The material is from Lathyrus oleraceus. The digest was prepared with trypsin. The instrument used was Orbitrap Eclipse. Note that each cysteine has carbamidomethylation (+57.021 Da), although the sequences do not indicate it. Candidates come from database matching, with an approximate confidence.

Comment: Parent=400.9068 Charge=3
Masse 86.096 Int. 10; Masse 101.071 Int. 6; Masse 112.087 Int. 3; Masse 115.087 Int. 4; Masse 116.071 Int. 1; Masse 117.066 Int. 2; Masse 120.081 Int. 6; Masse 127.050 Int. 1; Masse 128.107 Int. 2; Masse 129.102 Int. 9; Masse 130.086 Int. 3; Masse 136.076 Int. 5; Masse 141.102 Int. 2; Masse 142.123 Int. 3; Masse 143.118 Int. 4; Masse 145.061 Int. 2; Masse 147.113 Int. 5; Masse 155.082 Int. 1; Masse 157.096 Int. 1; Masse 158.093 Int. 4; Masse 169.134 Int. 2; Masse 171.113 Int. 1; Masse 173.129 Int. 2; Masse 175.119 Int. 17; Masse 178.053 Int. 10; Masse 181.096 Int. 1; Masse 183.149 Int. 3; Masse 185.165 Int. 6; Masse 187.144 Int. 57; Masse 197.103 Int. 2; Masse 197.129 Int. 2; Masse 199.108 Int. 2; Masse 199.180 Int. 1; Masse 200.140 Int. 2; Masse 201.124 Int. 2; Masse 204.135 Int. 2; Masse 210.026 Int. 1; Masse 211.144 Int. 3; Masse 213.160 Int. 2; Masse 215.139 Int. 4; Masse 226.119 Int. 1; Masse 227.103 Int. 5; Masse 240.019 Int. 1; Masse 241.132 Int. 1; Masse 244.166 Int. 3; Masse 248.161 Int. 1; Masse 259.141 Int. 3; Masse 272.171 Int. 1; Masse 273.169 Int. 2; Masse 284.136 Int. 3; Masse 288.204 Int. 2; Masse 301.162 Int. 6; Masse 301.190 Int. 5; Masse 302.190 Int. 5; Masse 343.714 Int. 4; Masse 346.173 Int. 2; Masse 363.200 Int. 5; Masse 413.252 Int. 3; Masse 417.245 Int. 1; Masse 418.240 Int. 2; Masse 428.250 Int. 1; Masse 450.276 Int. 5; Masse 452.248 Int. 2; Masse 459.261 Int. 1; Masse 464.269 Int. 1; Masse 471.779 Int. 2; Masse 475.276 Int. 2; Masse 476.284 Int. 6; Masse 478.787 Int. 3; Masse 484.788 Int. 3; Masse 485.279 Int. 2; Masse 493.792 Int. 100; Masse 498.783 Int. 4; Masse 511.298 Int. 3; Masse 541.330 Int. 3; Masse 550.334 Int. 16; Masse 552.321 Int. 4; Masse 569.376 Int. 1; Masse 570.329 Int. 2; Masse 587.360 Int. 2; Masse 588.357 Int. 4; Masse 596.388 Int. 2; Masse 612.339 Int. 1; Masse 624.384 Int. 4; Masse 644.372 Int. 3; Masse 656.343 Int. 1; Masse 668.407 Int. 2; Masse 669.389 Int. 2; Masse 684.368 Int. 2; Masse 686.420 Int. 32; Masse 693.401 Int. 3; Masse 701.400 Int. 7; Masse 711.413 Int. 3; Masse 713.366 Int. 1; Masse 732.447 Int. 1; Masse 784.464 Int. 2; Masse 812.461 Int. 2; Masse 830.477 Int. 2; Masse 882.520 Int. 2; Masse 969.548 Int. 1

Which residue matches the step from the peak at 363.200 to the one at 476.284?
The distance between the peaks is 113.084, which fits the residue mass of leucine or isoleucine (L/I), 113.084.

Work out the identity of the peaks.
* 175.119 = y(1)
* 363.200 = y(3)
* 476.284 = y(4)
* 686.420 = y(6)
* 343.714 = y(6)(2+)
* 450.276 = y(8)(2+)
* 493.792 = y(9)(2+)
* 550.334 = y(10)(2+)
* 215.139 = b(2)
* 158.093 = y(1)-17
* 259.141 = y(2)-17
* 346.173 = y(3)-17
* 459.261 = y(4)-17
* 668.407 = y(6)-18
* 669.389 = y(6)-17
* 413.252 = y(7)-17(2+)
* 882.520 = y(8)-17
* 969.548 = y(9)-17
* 484.788 = y(9)-18(2+)
* 485.279 = y(9)-17(2+)
* 541.330 = y(10)-18(2+)
* 197.129 = b(2)-18
* 187.144 = a(2)
* 117.066 = SG-28 internal
* 127.050 = SG-18 internal
* 145.061 = SG internal
* 173.129 = LS-28 internal
* 183.149 = PL-28 internal
* 201.124 = LS internal
* 211.144 = PL internal
* 301.162 = SGR internal
* 86.096 = immonium L/I
* 112.087 = immonium R-17

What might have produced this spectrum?
  TLSGRPLLSTR (prob. 99%)

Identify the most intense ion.
Peak at m/z 493.792, assigned y(9)(2+): the last 9 residues (SGRPLLSTR), charge 2+.

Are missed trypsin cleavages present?
None present.

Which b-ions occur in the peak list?
b2.